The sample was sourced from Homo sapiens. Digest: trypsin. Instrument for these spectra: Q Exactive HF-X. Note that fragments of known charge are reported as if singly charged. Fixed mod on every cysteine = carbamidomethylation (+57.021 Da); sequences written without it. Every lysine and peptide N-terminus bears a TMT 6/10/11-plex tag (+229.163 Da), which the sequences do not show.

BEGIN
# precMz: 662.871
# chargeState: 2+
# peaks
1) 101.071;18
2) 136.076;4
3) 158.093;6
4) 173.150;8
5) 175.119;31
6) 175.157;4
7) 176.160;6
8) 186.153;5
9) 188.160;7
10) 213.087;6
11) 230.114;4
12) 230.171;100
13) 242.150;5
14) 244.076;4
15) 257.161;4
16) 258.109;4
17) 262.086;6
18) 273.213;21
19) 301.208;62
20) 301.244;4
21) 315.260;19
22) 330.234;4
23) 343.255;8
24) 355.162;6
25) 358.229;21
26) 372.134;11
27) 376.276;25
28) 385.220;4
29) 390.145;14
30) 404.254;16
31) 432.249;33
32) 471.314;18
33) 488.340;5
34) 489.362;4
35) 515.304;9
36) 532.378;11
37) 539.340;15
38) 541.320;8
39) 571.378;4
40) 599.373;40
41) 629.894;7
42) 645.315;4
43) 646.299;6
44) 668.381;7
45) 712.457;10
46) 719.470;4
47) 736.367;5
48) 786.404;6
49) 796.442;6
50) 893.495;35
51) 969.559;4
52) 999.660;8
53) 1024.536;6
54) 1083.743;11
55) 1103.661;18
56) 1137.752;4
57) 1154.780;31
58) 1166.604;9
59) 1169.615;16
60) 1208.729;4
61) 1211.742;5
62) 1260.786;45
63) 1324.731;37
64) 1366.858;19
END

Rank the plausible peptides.
AMPGAEYK
ID confidence: confident

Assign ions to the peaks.
376.276 y1; 539.340 y2; 668.381 y3; 796.442 y5; 893.495 y6; 1024.536 y7; 301.208 b1; 432.249 b2; 786.404 b6; 273.213 a1; 404.254 a2; 1324.731 prec; 258.109 int GAE; 355.162 int PGAE; 136.076 immonium Y; 230.171 cleaved tag

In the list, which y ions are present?
y1, y2, y3, y5, y6 and y7.

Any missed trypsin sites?
There are none.

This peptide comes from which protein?
RRP12-like protein (RRP12, Q5JTH9), residues 1227 to 1234.